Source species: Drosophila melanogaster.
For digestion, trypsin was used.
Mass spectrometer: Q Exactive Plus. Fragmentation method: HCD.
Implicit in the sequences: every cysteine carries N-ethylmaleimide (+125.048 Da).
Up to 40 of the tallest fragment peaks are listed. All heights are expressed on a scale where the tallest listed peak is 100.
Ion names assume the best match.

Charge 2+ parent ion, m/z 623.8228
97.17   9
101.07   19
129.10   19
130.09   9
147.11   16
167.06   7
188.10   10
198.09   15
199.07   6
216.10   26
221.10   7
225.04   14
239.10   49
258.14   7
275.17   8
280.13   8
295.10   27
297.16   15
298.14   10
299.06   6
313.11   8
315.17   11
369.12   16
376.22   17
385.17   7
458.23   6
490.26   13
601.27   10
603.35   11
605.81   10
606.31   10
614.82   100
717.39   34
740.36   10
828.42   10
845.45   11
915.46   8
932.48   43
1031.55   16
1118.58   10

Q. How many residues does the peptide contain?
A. 11 residues in total.

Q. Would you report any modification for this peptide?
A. No modifications to list.

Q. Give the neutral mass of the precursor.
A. Subtract 1.00728 from the m/z and multiply the result by 2: 1245.631 Da.

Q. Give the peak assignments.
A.
  614.82 prec-H2O^2+
  932.48 y8
  717.39 y6
  216.10 b2
  101.07 a1
  129.10 y1-H2O
  376.22 y3
  147.11 y1
  1031.55 y9
  297.16 b3-H2O
  198.09 b2-H2O
  490.26 y4
  315.17 b3
  845.45 y7
  603.35 y5
  828.42 y7-NH3
  188.10 a2
  740.36 b7-NH3
  1118.58 y10
  298.14 b3-NH3
  130.09 y1-NH3
  915.46 y8-NH3
  275.17 y2
  385.17 b4-NH3
  258.14 y2-NH3
  458.23 y8-NH3^2+
  199.07 b2-NH3

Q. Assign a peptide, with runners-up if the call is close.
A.
#1 QSVSQNLNTQK, secure, 99%

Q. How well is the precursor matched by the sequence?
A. The m/z calculates to 623.8229, so the error is -0.2 ppm.

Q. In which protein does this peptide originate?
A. LD15904p (pzg, Q9VP57), residues 449 to 459.